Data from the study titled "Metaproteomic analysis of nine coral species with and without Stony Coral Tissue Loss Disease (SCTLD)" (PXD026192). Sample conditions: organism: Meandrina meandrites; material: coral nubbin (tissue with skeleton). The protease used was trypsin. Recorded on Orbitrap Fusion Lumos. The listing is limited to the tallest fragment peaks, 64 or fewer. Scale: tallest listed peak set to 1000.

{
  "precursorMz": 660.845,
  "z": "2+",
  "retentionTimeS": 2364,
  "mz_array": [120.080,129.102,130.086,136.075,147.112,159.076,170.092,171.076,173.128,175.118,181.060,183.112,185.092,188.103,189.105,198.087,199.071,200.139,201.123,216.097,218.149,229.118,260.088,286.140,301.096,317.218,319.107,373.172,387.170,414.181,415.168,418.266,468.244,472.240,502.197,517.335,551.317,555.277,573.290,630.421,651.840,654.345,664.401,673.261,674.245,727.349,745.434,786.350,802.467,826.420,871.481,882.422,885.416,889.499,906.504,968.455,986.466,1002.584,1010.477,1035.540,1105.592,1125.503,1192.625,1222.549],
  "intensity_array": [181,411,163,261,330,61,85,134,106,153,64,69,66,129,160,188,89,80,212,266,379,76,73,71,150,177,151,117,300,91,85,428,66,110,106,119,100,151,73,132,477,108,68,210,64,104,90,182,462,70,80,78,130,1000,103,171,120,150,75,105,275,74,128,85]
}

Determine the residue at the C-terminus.
Residue: lysine (K).

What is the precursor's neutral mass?
First m/z − 1.00728, then × 2: 1319.675 Da.

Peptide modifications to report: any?
None.

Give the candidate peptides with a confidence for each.
QSCVTGDLVTVAK (prob. 99%)

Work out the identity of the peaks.
y1-H2O 129.102 | y1-NH3 130.086 | y1 147.112 | int. TG 159.076 | a2 188.103 | b2-H2O 198.087 | b2-NH3 199.071 | y2-H2O 200.139 | y2-NH3 201.123 | b2 216.097 | y2 218.149 | int. DL 229.118 | int. GDL 286.140 | b3-H2O 301.096 | y3 317.218 | b3 319.107 | int. VTGD 373.172 | y4 418.266 | b5-NH3 502.197 | y5 517.335 | y6 630.421 | precursor-H2O 2+ 651.840 | b7-H2O 673.261 | b7-NH3 674.245 | b8-H2O 786.350 | y8 802.467 | b9-H2O 885.416 | b10-H2O 986.466 | y10 1002.584 | y11 1105.592 | y12 1192.625

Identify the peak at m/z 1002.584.
m/z 1002.584: y10, the last 10 residues (VTGDLVTVAK), charge 1+.

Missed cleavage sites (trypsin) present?
Missed cleavages: none.

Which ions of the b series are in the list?
b2 and b3.

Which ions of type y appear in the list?
y1, y2, y3, y4, y5, y6, y8, y10, y11 and y12.